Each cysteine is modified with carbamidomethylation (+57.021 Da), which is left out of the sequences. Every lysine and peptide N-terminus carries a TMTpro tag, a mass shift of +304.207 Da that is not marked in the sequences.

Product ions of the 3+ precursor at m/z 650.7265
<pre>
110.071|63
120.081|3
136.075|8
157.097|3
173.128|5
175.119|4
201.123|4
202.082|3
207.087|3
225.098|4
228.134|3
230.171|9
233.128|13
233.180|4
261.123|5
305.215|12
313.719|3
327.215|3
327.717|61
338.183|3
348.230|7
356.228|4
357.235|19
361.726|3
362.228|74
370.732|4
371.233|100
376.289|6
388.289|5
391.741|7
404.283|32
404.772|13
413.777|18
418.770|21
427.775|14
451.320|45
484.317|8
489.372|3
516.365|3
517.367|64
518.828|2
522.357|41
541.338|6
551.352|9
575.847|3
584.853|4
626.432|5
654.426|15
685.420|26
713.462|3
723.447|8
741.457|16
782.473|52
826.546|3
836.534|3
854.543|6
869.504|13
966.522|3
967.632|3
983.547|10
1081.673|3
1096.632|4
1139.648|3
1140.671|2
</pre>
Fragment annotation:
mz,ion
451.32,y1+
522.36,y2+
685.42,y3+
782.47,y4+
391.74,y4++
869.50,y5+
983.55,y6+
1096.63,y7+
404.28,b1+
517.37,b2+
654.43,b3+
327.72,b3++
741.46,b4+
371.23,b4++
854.54,b5+
427.78,b5++
967.63,b6+
484.32,b6++
1081.67,b7+
541.34,b7++
584.85,b8++
966.52,y6-NH3+
723.45,b4-H2O+
362.23,b4-H2O++
836.53,b5-H2O+
418.77,b5-H2O++
575.85,b8-H2O++
376.29,a1+
489.37,a2+
626.43,a3+
713.46,a4+
826.55,a5+
173.13,internal-SI-CO
201.12,internal-SI
202.08,internal-NS
207.09,internal-HS-H2O
225.10,internal-HS
228.13,internal-LN
233.13,internal-PY-CO
261.12,internal-PY
338.18,internal-IHS
110.07,H immonium
136.08,Y immonium
305.22,intact tag
First choice: VIHSILNSPYAK (prob. 99%)
Formula: C78[13C]14H150N18[15N]4O23 | Calculated mass: 1949.1595 Da | Mass error: -1.0 ppm | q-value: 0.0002 | Observed mass: 1949.158 Da | Order taken from the database: none

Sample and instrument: Derived from Homo sapiens. Sample details: material: cells. Protease used: trypsin. Ion dissociation was performed by HCD.